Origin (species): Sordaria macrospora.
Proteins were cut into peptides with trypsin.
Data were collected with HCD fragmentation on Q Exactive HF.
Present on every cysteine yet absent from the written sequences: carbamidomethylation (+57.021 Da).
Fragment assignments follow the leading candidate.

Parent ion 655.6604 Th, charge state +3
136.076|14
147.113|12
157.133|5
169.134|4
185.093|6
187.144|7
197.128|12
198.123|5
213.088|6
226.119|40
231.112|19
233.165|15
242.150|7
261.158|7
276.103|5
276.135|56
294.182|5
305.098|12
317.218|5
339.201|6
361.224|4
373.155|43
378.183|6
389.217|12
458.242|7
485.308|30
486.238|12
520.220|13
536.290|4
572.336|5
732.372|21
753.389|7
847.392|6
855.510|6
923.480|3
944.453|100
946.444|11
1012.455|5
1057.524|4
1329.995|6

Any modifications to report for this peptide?
Yes, record oxidation on M8.

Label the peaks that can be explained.
147.113,y1+ +K
317.218,y3+ +GL
485.308,y5+ +PA
572.336,y6+ +S
732.372,y7+ +C
847.392,y8+ +D
944.453,y9+ +P
1057.524,y10+ +I
276.135,b3+ +GAF
389.217,b4+ +L
536.290,b5+ +F
361.224,a4+
185.093,SP internal
198.123,PQ-CO internal
213.088,PD internal
226.119,PQ internal
233.165,FL-CO internal
242.150,AGL internal
261.158,FL internal
276.103,QM(+15.99) internal
339.201,PAGL internal
373.155,PQM(+15.99) internal
486.238,PQM(+15.99)I internal
520.220,FPQM(+15.99) internal

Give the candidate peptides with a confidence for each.
GAFLFPQM(+15.99)IPDCSPAGLK
Probability: 99%
Close rivals: none close

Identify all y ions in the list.
y1, y3, y5, y6, y7, y8, y9 and y10.

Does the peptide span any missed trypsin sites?
No missed cleavages.

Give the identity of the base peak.
m/z 944.453 is labelled y9+, which refers to the last 9 residues (PDCSPAGLK), charge 1+.